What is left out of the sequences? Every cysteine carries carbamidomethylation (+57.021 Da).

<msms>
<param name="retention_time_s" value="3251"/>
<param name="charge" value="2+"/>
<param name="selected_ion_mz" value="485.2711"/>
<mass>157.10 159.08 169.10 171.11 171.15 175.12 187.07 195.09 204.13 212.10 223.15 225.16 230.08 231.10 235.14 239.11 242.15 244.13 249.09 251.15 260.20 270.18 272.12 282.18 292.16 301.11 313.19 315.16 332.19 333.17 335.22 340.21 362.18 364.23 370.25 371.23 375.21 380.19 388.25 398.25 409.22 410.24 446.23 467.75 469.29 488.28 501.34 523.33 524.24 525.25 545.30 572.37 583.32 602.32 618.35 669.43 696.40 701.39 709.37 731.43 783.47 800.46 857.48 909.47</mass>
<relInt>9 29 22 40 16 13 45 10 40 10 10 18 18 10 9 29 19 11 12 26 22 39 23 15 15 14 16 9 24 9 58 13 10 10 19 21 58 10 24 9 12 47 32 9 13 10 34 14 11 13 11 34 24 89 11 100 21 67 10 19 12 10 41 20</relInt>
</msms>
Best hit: ADNPAIQIK
Probability: 0.99
PTMs: none | Molecular formula: C42H72N12O14 | Matched intensity: 33% | Bond coverage: 6 of 8 | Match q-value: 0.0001 | Protein: Tyrosine recombinase XerD (xerD, Q5LSY2) | Protein's organism: Ruegeria pomeroyi
Assignments: 669.43 = y6, 335.22 = y6^2, 410.24 = int PAIQ, 187.07 = b2, 572.37 = y5, 501.34 = y4, 159.08 = a2, 388.25 = y3, 260.20 = y2, 371.23 = y3-17, 370.25 = y3-18, 313.19 = int AIQ, 282.18 = int PAI, 301.11 = b3, 783.47 = y7
Likely co-fragmented peptide: IGVVGVNGAGK, 2+, precursor 485.79. Ions: 171.11 = b2, 204.13 = y2, 270.18 = b3, 332.19 = y4, 446.23 = y5, 545.30 = y6, 602.32 = y7, 696.40 = b8, 701.39 = y8, 800.46 = y9, 857.48 = y10

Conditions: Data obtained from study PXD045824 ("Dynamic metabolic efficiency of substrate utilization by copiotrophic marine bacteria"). The study's record names Alteromonas macleodii and Ruegeria pomeroyi DSS-3. The sample: strain: DSS-3; material: cells; medium: acetate. Digestion protease: trypsin. MS instrument: Orbitrap Fusion.